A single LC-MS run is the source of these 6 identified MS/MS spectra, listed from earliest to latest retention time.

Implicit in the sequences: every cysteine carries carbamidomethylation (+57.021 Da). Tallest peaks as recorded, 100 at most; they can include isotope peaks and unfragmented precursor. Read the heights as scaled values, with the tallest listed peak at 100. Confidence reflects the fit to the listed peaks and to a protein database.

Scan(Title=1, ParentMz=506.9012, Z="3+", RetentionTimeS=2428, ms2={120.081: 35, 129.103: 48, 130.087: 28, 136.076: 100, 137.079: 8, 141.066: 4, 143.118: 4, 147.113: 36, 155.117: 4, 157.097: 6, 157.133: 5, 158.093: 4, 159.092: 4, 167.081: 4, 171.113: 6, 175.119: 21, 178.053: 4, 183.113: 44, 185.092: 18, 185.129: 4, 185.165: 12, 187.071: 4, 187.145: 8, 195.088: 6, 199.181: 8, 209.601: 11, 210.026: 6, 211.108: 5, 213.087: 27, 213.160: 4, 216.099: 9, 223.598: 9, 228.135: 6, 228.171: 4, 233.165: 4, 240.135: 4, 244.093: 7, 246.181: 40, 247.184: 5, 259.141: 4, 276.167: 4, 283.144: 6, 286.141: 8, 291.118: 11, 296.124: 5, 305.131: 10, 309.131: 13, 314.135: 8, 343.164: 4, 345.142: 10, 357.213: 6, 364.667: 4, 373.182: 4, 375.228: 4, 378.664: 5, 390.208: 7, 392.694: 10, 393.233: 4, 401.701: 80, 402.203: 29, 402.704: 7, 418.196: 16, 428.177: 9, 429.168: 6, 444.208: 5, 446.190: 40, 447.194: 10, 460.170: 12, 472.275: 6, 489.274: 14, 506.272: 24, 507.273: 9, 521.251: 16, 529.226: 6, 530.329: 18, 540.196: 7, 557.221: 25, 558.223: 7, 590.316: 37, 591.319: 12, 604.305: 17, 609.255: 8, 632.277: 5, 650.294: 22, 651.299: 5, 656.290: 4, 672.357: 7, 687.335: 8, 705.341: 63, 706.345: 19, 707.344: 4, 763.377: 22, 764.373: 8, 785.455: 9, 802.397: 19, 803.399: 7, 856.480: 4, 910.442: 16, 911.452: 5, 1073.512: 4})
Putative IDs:
1. HGNHYFIEMNTR 0.99
Identified fragments:
- imm F, 120.081
- imm Y, 136.076
- imm Y isotope, 137.079
- y1-17, 158.093
- y1, 175.119
- b2, 195.088
- b4^2+, 223.598
- y2-17, 259.141
- y2, 276.167
- b3-18, 291.118
- b5-18^2+, 296.124
- b5^2+, 305.131
- b3, 309.131
- y3-17, 373.182
- b6^2+, 378.664
- y3, 390.208
- a4, 418.196
- b4-18, 428.177
- b4-17, 429.168
- b4, 446.190
- b4 isotope, 447.194
- y4, 521.251
- b5, 609.255
- y5-18, 632.277
- y5, 650.294
- y5 isotope, 651.299
- y6, 763.377
- y7, 910.442
- y7 isotope, 911.452
- y8, 1073.512

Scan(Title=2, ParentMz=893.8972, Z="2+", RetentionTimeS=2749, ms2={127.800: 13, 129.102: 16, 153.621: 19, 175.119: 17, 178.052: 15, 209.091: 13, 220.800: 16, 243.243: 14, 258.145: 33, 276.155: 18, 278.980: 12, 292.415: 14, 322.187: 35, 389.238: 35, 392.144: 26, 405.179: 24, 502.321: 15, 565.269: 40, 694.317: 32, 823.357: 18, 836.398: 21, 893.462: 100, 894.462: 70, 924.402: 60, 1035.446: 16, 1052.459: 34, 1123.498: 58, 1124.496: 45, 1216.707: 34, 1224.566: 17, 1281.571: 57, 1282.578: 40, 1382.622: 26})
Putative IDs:
1. LSGM(ox)TGTAQTEENEFR 0.99
Identified fragments:
- y1, 175.119
- b3, 258.145
- y2, 322.187
- b4, 405.179
- y4, 565.269
- y5, 694.317
- y6, 823.357
- y7, 924.402
- y8-17, 1035.446
- y8, 1052.459
- y9, 1123.498
- y9 isotope, 1124.496
- y10, 1224.566
- y11, 1281.571
- y11 isotope, 1282.578
- y12, 1382.622

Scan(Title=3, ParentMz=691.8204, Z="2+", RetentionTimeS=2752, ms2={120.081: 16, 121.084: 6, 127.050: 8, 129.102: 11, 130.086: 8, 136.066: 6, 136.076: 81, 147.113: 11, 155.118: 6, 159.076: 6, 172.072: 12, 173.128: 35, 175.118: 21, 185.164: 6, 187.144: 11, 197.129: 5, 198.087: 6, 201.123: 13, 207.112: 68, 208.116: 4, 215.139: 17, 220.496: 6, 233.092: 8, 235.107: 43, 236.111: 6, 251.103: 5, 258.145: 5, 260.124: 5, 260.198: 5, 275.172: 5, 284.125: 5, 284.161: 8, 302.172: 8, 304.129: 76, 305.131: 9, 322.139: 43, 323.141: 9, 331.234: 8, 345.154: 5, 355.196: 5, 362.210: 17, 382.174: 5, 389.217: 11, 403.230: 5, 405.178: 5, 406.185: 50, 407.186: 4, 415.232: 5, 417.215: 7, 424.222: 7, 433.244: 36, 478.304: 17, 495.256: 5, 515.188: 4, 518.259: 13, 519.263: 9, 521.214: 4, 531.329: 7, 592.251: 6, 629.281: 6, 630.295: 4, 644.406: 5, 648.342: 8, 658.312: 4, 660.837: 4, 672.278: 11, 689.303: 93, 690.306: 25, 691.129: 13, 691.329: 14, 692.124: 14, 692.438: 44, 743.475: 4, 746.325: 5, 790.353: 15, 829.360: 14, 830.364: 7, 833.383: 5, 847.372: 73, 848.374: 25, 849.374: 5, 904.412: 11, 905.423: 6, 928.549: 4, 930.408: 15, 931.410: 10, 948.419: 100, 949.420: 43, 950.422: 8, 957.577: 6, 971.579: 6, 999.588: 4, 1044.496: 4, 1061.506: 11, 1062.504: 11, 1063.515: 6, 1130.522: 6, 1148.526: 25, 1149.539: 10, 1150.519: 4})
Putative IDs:
1. AYSITGTPADCAR 0.99
Identified fragments:
- imm Y, 136.076
- internal-TG, 159.076
- internal-SI-28, 173.128
- y1, 175.118
- internal-IT-28, 187.144
- internal-IT-18, 197.129
- internal-SI, 201.123
- a2, 207.112
- a2 isotope, 208.116
- internal-IT, 215.139
- internal-YS-18, 233.092
- b2, 235.107
- b2 isotope, 236.111
- internal-YS, 251.103
- internal-TGT, 260.124
- internal-PAD, 284.125
- internal-SIT-18, 284.161
- internal-SIT, 302.172
- b3-18, 304.129
- b3-18 isotope, 305.131
- b3, 322.139
- b3 isotope, 323.141
- y6^2+, 345.154
- y3, 406.185
- y3 isotope, 407.186
- b4-18, 417.215
- internal-PADCA, 515.188
- b5-18, 518.259
- b5-18 isotope, 519.263
- y4, 521.214
- y5, 592.251
- y6-17, 672.278
- y6, 689.303
- y6 isotope, 690.306
- y7, 790.353
- y8-18, 829.360
- y8-18 isotope, 830.364
- y8, 847.372
- y8 isotope, 848.374
- y8 2nd isotope, 849.374
- y9-18, 930.408
- y9-18 isotope, 931.410
- y9, 948.419
- y9 isotope, 949.420
- y9 2nd isotope, 950.422
- y10, 1061.506
- y10 isotope, 1062.504
- y10 2nd isotope, 1063.515
- y11-18, 1130.522
- y11, 1148.526
- y11 isotope, 1149.539

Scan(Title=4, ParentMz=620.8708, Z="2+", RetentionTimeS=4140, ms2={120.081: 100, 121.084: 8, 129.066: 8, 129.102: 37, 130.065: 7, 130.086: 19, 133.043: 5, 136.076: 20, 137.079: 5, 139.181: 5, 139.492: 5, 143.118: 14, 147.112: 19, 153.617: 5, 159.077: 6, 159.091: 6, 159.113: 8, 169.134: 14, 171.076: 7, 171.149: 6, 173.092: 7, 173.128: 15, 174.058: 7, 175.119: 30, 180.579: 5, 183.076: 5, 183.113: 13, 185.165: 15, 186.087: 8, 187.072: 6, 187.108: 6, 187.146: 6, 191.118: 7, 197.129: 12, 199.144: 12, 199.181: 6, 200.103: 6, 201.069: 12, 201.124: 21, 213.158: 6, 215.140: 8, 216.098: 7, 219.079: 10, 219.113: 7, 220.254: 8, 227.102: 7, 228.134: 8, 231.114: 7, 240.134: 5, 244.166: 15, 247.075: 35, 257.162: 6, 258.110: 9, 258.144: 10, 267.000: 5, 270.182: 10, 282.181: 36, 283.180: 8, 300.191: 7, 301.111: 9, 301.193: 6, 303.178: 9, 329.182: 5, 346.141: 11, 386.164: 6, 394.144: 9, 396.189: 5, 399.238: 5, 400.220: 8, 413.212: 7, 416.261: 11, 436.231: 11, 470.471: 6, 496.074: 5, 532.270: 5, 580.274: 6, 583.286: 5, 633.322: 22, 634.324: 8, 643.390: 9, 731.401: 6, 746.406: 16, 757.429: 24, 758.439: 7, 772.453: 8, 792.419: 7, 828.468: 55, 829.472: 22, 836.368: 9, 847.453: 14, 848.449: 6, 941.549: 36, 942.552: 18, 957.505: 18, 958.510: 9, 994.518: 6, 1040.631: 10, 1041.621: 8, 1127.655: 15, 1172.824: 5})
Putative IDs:
1. ISVIANNIIQR 0.99
Identified fragments:
- a2, 173.128
- y1, 175.119
- b2-18, 183.113
- b2, 201.124
- b3-18, 282.181
- b3, 300.191
- y2, 303.178
- y3-17, 399.238
- internal-IANN, 413.212
- y3, 416.261
- y5, 643.390
- y6, 757.429
- y7, 828.468
- y7 isotope, 829.472
- y8, 941.549
- y8 isotope, 942.552
- y9, 1040.631
- y10, 1127.655

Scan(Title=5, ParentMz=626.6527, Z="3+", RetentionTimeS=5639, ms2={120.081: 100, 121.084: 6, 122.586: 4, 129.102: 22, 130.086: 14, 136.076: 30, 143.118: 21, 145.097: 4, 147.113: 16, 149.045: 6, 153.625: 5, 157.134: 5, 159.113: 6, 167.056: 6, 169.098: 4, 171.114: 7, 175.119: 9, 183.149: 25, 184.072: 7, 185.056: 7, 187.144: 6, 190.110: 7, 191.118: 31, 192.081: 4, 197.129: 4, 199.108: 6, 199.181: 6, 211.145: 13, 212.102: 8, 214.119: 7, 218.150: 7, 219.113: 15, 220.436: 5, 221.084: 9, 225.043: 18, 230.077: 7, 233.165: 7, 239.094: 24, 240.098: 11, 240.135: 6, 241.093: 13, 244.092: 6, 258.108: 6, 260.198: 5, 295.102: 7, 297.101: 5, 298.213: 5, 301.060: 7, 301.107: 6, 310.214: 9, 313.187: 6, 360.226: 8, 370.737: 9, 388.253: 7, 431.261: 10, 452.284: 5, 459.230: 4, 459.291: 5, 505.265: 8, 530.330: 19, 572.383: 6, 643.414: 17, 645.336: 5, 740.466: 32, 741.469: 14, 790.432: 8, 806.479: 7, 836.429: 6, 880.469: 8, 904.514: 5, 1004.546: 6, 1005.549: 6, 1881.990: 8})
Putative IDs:
1. GLFSNESGMGSAPIVAAAAK 0.90
Identified fragments:
- imm F, 120.081
- imm F isotope, 121.084
- y1-18, 129.102
- y1-17, 130.086
- a2, 143.118
- y3^2+, 145.097
- y1, 147.113
- b2, 171.114
- internal-AAA, 214.119
- y2, 218.150
- internal-PIV, 310.214
- internal-VAAA, 313.187
- y4, 360.226
- y8^2+, 370.737
- y5, 431.261
- internal-PIVAA, 452.284
- y6, 530.330
- y7, 643.414
- y8, 740.466
- y8 isotope, 741.469

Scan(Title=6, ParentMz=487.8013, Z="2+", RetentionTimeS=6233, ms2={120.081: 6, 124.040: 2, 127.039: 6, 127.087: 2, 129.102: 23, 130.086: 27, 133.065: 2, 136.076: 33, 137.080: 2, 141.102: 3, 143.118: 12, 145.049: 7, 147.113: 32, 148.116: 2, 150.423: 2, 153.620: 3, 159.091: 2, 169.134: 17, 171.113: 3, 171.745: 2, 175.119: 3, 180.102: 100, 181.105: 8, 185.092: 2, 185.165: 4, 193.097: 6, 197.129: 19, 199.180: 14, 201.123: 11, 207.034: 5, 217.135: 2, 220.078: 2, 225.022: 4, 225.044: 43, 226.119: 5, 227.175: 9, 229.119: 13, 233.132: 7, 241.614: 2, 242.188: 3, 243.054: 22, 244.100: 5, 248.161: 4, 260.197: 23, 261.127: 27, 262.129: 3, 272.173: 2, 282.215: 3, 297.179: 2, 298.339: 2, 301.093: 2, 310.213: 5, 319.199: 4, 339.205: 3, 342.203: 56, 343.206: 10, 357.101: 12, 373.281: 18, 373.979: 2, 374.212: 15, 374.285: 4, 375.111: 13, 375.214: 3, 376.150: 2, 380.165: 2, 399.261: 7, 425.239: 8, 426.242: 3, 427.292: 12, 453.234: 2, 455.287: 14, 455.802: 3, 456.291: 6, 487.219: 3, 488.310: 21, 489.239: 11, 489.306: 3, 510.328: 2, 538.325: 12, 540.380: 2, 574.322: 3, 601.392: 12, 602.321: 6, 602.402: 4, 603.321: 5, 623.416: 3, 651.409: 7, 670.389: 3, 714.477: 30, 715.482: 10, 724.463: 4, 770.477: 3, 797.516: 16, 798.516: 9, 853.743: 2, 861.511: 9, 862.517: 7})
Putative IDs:
1. IM(ox)LIDLLK 0.99
Identified fragments:
- y1-18, 129.102
- y1-17, 130.086
- y1, 147.113
- y1 isotope, 148.116
- b2-64, 197.129
- a2, 233.132
- y2-18, 242.188
- y2, 260.197
- b2, 261.127
- b2 isotope, 262.129
- b3-64, 310.213
- internal-LID, 342.203
- internal-LID isotope, 343.206
- y3, 373.281
- b3, 374.212
- y3 isotope, 374.285
- b3 isotope, 375.214
- internal-LIDL, 455.287
- precursor-64^2+, 455.802
- internal-LIDL isotope, 456.291
- internal-M(ox)LID, 489.239
- b5-64, 538.325
- y5, 601.392
- b5, 602.321
- b5 isotope, 603.321
- b6-64, 651.409
- y6, 714.477
- y6 isotope, 715.482
- y7-64, 797.516
- y7-64 isotope, 798.516
- y7, 861.511
- y7 isotope, 862.517

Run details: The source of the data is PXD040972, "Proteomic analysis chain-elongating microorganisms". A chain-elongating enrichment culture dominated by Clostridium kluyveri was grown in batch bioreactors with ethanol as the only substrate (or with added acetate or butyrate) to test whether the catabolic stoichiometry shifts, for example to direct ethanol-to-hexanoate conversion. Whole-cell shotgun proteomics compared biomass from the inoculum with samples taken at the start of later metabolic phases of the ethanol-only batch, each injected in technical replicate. Sample details: organism: Clostridium kluyveri-dominated enrichment culture; material: cell pellet; medium: mineral medium. The proteins were cleaved with trypsin. Instrument: Q Exactive, HCD.